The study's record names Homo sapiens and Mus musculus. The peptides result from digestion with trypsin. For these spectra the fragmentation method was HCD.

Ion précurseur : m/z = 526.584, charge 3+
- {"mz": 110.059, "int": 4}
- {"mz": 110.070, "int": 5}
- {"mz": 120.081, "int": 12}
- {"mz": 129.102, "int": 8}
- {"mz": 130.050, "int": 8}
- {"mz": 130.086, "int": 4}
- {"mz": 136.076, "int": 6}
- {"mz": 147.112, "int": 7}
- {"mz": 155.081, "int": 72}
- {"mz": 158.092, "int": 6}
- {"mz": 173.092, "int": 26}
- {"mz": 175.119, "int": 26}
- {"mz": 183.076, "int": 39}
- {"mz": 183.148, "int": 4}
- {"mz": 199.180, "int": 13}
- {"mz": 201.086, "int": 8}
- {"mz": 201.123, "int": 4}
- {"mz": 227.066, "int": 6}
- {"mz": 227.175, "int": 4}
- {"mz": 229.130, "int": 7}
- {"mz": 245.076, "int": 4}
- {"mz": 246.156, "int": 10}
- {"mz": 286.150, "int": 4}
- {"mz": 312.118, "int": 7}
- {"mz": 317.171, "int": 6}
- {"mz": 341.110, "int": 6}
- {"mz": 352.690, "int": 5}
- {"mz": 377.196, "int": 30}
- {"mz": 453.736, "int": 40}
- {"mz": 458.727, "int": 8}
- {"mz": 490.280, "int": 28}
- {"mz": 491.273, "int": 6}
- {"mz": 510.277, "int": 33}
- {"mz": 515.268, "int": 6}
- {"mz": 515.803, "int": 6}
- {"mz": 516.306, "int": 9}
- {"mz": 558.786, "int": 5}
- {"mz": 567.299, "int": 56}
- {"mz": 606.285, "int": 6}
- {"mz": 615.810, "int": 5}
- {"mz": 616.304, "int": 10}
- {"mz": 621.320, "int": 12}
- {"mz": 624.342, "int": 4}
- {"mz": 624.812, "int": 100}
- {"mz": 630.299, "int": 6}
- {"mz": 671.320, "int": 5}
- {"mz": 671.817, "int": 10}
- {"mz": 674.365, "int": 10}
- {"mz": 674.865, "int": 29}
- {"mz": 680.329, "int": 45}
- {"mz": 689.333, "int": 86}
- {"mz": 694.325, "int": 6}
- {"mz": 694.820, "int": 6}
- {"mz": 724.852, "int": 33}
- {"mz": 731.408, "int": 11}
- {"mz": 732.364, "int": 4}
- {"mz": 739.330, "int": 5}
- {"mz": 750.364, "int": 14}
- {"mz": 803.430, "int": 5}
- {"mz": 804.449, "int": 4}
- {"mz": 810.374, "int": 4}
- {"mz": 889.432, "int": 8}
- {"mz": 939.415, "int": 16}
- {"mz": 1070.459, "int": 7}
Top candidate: EAEDNIREMLMAR
Posterior probability: 0.99
Elemental formula: C63H108N20O23S2
Explained intensity: 68%
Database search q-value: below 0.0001
Order not shown by the fragments: none
Labelled peaks:
158.092 y1-NH3
173.092 a2
175.119 y1
183.076 b2-H2O
201.086 b2
227.066 internal-ED-H2O
229.130 y2-NH3
245.076 internal-ED
246.156 y2
286.150 internal-RE
312.118 b3-H2O
377.196 y3
453.736 y7²⁺
490.280 y4
510.277 y8²⁺
558.786 y9-NH3²⁺
567.299 y9²⁺
615.810 y10-H2O²⁺
616.304 y10-NH3²⁺
621.320 y5
624.812 y10²⁺
680.329 y11-H2O²⁺
689.333 y11²⁺
724.852 y12²⁺
750.364 y6
810.374 b7-H2O
889.432 y7-NH3
939.415 b8-H2O
1070.459 b9-H2O